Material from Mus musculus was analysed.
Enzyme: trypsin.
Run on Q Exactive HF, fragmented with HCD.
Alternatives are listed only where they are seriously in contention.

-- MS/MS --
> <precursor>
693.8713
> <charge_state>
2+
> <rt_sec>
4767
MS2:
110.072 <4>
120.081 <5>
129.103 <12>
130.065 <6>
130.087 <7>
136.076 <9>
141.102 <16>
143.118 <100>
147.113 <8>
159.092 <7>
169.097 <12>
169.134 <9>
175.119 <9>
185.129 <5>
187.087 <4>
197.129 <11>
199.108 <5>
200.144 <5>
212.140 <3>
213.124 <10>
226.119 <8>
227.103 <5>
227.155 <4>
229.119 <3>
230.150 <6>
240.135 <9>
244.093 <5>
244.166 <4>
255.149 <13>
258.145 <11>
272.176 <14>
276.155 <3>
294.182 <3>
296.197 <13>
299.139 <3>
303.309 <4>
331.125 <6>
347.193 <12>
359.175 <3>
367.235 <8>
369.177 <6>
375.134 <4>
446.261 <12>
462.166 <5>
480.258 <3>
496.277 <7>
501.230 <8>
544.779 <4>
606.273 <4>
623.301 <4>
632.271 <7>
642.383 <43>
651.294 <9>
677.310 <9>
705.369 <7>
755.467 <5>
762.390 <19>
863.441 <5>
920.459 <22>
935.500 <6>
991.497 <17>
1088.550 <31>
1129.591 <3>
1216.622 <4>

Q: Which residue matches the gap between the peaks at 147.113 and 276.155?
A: The distance between the peaks is 129.042, which fits the residue mass of glutamate (E), 129.043.

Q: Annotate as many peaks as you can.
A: 129.103: y1-H2O, 130.087: y1-NH3, 143.118: a1, 147.113: y1, 230.150: a2, 240.135: b2-H2O, 258.145: b2, 276.155: y2, 296.197: internal PVV, 331.125: internal SEN, 347.193: y3, 359.175: internal NMI, 367.235: internal PVVA, 369.177: b3-H2O, 375.134: internal ENM, 446.261: y4, 462.166: internal SENM, 496.277: internal PVVAE, 501.230: b4, 632.271: b5, 642.383: y6, 755.467: y7, 1129.591: y10, 1216.622: y11

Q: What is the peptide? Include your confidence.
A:
1. [+57.0215]-ISENMIPVVAEK (90%)

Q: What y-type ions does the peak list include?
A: y1, y2, y3, y4, y6, y7, y10 and y11.

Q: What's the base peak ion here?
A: Ion a1 is the peak at m/z 143.118: the first residue (I), charge 1+, minus CO.

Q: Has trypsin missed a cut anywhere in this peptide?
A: There are none.